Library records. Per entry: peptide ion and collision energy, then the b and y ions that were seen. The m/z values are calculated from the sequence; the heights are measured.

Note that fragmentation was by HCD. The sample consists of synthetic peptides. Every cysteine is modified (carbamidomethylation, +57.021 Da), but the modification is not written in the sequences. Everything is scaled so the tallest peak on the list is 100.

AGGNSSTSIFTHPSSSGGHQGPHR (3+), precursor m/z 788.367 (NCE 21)
602.284	2	y12 2+
788.355	100	b17 2+
794.872	4	y15 2+
851.414	1	y16 2+
894.930	2	y17 2+
945.454	3	y18 2+
988.970	3	y19 2+
1032.486	2	y20 2+

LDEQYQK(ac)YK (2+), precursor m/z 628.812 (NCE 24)
147.113	19	y1
229.118	53	b2
310.176	28	y2
358.161	21	b3
386.205	4	y5 2+
450.235	2	y6 2+
480.282	38	y3
486.219	21	b4
514.756	20	y7 2+
572.269	9	y8 2+
608.340	47	y4
649.283	12	b5
771.404	100	y5
777.341	5	b6
899.462	46	y6
947.447	8	b7
1028.505	55	y7
1110.510	6	b8
1143.532	48	y8

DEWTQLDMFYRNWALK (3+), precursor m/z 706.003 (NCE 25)
147.113	3	y1
245.077	25	b2
431.156	9	b3
532.204	6	b4
614.818	6	y9 2+
672.332	13	y10 2+
728.874	26	y11 2+
792.903	43	y12 2+
843.427	100	y13 2+
936.467	79	y14 2+
985.449	5	b15 2+

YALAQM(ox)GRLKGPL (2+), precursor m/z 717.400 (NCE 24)
229.155	51	y2
235.108	57	b2
286.176	85	y3
348.192	46	b3
414.271	25	y4
419.229	22	b4
508.289	12	y9 2+
510.768	2	b9 2+
527.355	8	y5
543.808	54	y10 2+
547.287	10	b5
574.816	64	b10 2+
600.350	100	y11 2+
603.327	42	b11 2+
635.869	22	y12 2+
651.853	15	b12 2+
683.456	3	y6
694.323	7	b6
740.478	28	y7
887.513	20	y8
907.445	8	b8
1015.572	23	y9
1020.530	16	b9
1086.609	21	y10
1148.625	47	b10
1205.646	19	b11

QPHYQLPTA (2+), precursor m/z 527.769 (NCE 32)
191.103	20	y2
226.119	3	b2
288.155	100	y3
327.653	9	b5 2+
363.178	5	b3
384.195	6	b6 2+
401.239	5	y4
415.214	34	y7 2+
432.722	5	b7 2+
526.241	15	b4
654.299	27	b5
767.383	61	b6

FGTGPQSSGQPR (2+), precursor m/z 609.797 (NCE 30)
175.119	5	y1
205.097	20	b2
272.172	43	y2
306.145	11	b3
363.166	6	b4
380.191	3	y7 2+
400.230	5	y3
428.717	100	y8 2+
457.228	45	y9 2+
507.752	31	y10 2+
536.263	11	y11 2+
544.284	45	y5
588.278	4	b6
631.316	82	y6
675.310	2	b7
759.374	22	y7
856.427	73	y8
913.449	51	y9
947.422	5	b10
1014.496	7	y10
1071.518	7	y11

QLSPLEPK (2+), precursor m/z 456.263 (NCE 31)
147.113	9	y1
242.150	7	b2
244.166	100	y2
292.176	38	y5 2+
329.182	3	b3
335.692	8	y6 2+
373.208	7	y3
486.292	12	y4
583.345	38	y5
670.377	37	y6
783.461	4	y7

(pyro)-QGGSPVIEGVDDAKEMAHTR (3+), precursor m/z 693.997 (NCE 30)
169.061	2	b2
175.119	5	y1
276.167	3	y2
313.114	16	b4
410.167	11	b5
413.226	4	y3
436.724	2	y7 2+
472.243	7	y8 2+
484.263	6	y4
509.235	23	b6
529.756	6	y9 2+
587.269	9	y10 2+
615.303	7	y5
622.320	6	b7
636.804	5	y11 2+
665.314	45	y12 2+
729.836	62	y13 2+
744.346	10	y6
751.362	1	b8
786.378	100	y14 2+
835.912	15	y15 2+
872.441	6	y7
884.438	34	y16 2+
943.478	6	y8
1058.505	4	y9
1173.532	7	y10
1329.622	3	y12
1458.664	1	y13

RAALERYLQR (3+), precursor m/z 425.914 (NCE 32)
175.119	100	y1
228.146	4	b2
299.183	28	b3
303.178	20	y2
349.209	32	b6 2+
368.217	28	y5 2+
412.267	34	b4
416.262	36	y3
430.741	19	b7 2+
487.283	32	b8 2+
489.280	8	y7 2+
524.799	27	y8 2+
541.309	29	b5
551.312	40	b9 2+
560.317	91	y9 2+
579.325	50	y4

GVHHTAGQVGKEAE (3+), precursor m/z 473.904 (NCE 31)
148.060	32	y1
157.097	7	b2
219.098	12	y2
266.635	15	b5 2+
294.156	15	b3
302.154	26	b6 2+
316.666	8	y6 2+
330.664	14	b7 2+
348.140	5	y3
380.695	29	y7 2+
394.694	61	b8 2+
431.215	18	b4
444.228	8	b9 2+
472.738	5	b10 2+
476.235	9	y4
532.263	16	b5
533.257	100	y5
563.778	3	y11 2+
601.307	8	b12 2+
603.300	13	b6
632.325	72	y6
636.826	5	b13 2+
660.321	24	b7
760.384	4	y7
788.380	38	b8
817.405	11	y8
887.448	5	b9
888.442	5	y9
944.470	4	b10
989.490	3	y10